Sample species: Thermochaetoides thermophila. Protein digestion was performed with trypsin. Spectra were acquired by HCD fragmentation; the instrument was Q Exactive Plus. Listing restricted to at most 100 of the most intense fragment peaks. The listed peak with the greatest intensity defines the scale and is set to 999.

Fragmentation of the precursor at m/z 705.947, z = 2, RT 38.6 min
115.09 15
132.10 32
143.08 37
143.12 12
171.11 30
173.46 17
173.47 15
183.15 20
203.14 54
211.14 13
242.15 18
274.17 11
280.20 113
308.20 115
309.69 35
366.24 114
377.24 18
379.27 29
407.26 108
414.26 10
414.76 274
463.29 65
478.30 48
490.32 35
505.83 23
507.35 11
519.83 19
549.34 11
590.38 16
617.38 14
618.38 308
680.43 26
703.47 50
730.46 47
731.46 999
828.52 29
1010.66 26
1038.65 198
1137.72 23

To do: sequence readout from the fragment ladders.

Precursor record: m/z 705.947 | charge 2+ | neutral mass 1409.879 Da.

y series, C-terminal end first, starting from the mass of water plus a proton (19.018):
y1 132.10: +113.08 = L/I
y2 203.14: +71.04 = A
y3 274.17: +71.03 = A
y(n) 680.43: +406.26 = a gap (residues unknown)
Last y ion to MH+: 730.46 = a gap (residues unknown)

b series | from N-terminus | start H+ (1.007):
b1 377.24: +376.23 = F with the terminal +229.16
b2 490.32: +113.08 = L/I
b3 618.38: +128.06 = Q
b4 731.46: +113.08 = L/I
b5 828.52: +97.06 = P
b7 1038.65: +210.13 = a gap, perhaps L/I + P
b8 1137.72: +99.07 = V
Whole peptide (MH+, less water) minus the last b ion: 255.16 = a gap, perhaps R + V

These singly charged ions give only part of the sequence: (tmt)-FLQLP[210.13]VAAL. Any L could be I.

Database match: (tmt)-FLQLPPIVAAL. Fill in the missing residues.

- PI: calculated 210.137, observed 210.13
The whole peptide comes to 1409.885 Da, against 1409.879 measured.

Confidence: 99%
Annotation: 115.09: int AA-CO, 132.10: y(1), 143.08: int AA, 143.12: int VA-CO, 171.11: int VA, 183.15: int LP-CO, 203.14: y(2), 211.14: int LP, 242.15: int LQ, 274.17: y(3), 308.20: int LPP, 377.24: b(1), 407.26: int PPIV, 478.30: int PPIVA, 490.32: b(2), 549.34: int PPIVAA, 590.38: a(3), 618.38: b(3), 680.43: y(7), 703.47: a(4), 731.46: b(4), 828.52: b(5), 1010.66: a(7), 1038.65: b(7), 1137.72: b(8)